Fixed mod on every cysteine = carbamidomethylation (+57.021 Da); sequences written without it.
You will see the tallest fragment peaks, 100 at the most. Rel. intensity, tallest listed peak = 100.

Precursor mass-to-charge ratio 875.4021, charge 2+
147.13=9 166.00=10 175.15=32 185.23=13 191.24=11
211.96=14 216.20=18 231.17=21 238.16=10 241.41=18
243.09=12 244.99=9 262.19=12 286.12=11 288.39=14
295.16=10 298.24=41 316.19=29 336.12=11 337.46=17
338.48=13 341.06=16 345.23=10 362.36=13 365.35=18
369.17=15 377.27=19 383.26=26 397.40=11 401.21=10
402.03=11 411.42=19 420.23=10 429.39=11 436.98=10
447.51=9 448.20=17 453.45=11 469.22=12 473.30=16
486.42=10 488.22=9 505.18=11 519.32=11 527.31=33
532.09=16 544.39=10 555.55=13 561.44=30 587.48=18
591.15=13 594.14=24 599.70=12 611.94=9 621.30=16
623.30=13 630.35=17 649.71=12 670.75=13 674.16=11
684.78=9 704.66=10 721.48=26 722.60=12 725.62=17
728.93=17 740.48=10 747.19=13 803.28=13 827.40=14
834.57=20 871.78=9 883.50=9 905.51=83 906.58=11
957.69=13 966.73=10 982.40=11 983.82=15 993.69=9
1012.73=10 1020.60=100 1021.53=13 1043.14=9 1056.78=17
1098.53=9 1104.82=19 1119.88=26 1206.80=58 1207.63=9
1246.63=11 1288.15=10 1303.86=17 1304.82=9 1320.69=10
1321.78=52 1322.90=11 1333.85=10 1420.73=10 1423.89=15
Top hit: EEGIDSVDALCALSDR (prob. 99%)
Mods: only the fixed ones; Elemental formula: C70H116N20O30S; Mass error: +0.5 ppm; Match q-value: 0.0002; Protein: DNA-directed RNA polymerase subunit alpha (rpoA, Q9RSJ6); Protein positions: 297-312; Taxon: Deinococcus radiodurans; Residues whose order the peaks leave open: E1-G3, S6-V7, A12-L13, S14-D15
Explained peaks: y9 at 1020.60, y8 at 905.51, y11 at 1206.80, y12 at 1321.78, b3-H2O at 298.24, y1 at 175.15, y5 at 561.44, b3 at 316.19, y6 at 721.48, a2 at 231.17, y7 at 834.57, y3 at 377.27, y9 isotope at 1021.53, y6 isotope at 722.60, y12 isotope at 1322.90, b4 at 429.39, y8 2+ at 453.45, y8 isotope at 906.58, b5 at 544.39, y11 isotope at 1207.63

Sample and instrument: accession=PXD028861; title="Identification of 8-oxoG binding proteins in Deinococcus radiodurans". The sample originates from Deinococcus radiodurans R1 = ATCC 13939 = DSM 20539. Sample details: strain: R1 (ATCC 13939); material: whole-cell lysate; genotype: wild type; treatment: 8-oxoG-modified RNA bait; medium: TGY; time: harvested at OD600 0.8; extract: RNA affinity pull-down eluate. The proteins had been digested by trypsin. Precursors were fragmented using HCD. The fragment scans are low resolution (about ±0.5 m/z).